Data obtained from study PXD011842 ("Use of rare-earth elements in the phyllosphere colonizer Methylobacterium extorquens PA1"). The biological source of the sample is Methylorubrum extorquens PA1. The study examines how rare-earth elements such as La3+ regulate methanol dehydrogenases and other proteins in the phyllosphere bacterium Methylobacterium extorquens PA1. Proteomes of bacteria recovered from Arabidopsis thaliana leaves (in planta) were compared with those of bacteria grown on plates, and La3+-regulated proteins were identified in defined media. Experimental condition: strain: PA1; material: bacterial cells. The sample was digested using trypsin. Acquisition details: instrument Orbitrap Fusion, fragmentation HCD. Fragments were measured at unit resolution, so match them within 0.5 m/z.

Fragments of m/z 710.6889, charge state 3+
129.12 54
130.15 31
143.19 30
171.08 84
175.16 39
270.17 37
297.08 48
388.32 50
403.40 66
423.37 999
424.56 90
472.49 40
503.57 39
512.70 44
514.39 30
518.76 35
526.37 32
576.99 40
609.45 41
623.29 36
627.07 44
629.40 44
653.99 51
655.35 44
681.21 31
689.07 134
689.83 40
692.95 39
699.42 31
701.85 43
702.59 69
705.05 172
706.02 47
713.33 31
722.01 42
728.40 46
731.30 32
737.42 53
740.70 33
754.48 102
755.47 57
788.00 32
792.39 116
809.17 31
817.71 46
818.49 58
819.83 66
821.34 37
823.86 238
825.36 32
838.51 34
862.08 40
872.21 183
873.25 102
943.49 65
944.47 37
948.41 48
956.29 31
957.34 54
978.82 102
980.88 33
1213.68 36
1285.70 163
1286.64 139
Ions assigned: {"175.16": "y1", "388.32": "y4", "423.37": "y7^2+", "689.07": "y12^2+", "705.05": "precursor-H2O^3+", "754.48": "b7", "755.47": "b7 13C", "823.86": "y15^2+", "825.36": "b8", "872.21": "b15^2+", "978.82": "b18^2+", "1285.70": "b12", "1286.64": "b12 13C"}
Interpretation: NTLRPGDAMLTDWRDAAAR
Probability correct: 90%
Alternatives: none
PTMs: none
Precursor mass error: +0.6 ppm
Intensity explained: 50%
Bonds covered: 6 of 18
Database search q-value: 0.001
Stretches of unproven order: N1-R4, P5-D7, M9-D12, W13-D15